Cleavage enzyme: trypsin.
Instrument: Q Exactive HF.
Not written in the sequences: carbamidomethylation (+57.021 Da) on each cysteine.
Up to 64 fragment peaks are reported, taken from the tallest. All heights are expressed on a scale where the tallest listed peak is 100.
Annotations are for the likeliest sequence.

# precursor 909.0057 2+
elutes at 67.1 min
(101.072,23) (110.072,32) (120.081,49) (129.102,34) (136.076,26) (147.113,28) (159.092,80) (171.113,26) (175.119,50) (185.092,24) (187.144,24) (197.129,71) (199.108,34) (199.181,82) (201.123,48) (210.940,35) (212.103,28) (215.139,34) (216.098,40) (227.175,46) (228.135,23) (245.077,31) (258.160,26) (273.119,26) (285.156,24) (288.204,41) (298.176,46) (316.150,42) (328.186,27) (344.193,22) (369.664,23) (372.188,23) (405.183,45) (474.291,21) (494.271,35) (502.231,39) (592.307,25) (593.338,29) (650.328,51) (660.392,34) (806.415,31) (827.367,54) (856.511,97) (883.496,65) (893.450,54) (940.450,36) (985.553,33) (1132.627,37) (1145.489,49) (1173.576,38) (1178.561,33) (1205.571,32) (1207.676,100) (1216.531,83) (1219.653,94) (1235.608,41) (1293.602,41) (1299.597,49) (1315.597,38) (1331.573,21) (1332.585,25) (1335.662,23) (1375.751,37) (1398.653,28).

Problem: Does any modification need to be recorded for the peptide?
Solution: Nope.

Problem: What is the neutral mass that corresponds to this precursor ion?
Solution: The neutral mass is 1815.997 Da, from (m/z − 1.00728) × 2.

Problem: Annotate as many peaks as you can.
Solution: 856.51 (y8), 1219.65 (y11), 199.18 (a2), 120.08 (Imm-F), 227.18 (b2), 1375.75 (y13), 1132.63 (y10), 660.39 (y6), 129.10 (y1-H2O), 985.55 (y9), 147.11 (y1), 328.19 (internal-DVL), 273.12 (internal-SQG), 285.16 (internal-QGV), 101.07 (Imm-Q), 372.19 (internal-SQGV), 474.29 (y4)

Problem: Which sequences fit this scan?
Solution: IISQGVSFEPVSVDVLK, probability 99%

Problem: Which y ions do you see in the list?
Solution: y1, y4, y6, y8, y9, y10, y11 and y13.

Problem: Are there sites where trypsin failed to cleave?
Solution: None present.

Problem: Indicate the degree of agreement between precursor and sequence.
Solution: Calc. m/z 909.0064, error -0.8 ppm.

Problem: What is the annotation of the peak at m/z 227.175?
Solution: What appears at m/z 227.175 is b2, namely the first 2 residues (II), charge 1+.